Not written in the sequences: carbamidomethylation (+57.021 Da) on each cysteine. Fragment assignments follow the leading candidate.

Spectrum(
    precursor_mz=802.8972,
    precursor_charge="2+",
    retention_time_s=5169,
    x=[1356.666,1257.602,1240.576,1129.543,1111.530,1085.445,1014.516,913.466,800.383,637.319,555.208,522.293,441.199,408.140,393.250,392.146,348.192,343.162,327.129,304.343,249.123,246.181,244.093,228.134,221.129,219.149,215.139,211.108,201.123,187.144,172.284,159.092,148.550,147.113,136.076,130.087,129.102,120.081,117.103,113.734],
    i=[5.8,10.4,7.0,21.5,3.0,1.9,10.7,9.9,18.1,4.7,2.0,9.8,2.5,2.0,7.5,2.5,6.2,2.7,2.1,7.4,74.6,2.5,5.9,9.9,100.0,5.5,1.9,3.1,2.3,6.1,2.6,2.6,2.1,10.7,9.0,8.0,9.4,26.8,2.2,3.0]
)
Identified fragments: 147.113 (y1+); 246.181 (y2+); 393.250 (y3+); 522.293 (y4+); 637.319 (y5+); 800.383 (y6+); 913.466 (y7+); 1014.516 (y8+); 1129.543 (y9+); 1257.602 (y10+); 1356.666 (y11+); 249.123 (b2+); 348.192 (b3+); 129.102 (y1-H2O+); 130.087 (y1-NH3+); 1111.530 (y9-H2O+); 1240.576 (y10-NH3+); 221.129 (a2+); 187.144 (internal TI-CO); 215.139 (internal TI); 228.134 (internal VQ); 244.093 (internal QD); 343.162 (internal VQD); 392.146 (internal DEF); 408.140 (internal YDE); 555.208 (internal YDEF); 120.081 (F immonium); 136.076 (Y immonium)
Best hit: TFVQDTIYDEFVK
P(correct): 99%
Molecular formula: C75H109N15O24 | Theoretical neutral mass: 1603.7770 Da | Precursor error: +1.8 ppm | Share of listed intensity explained: 91% | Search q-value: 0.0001 | Residues the ladder does not order: T1-F2

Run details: Digestion of the proteins employed trypsin. MS/MS acquired on Q Exactive.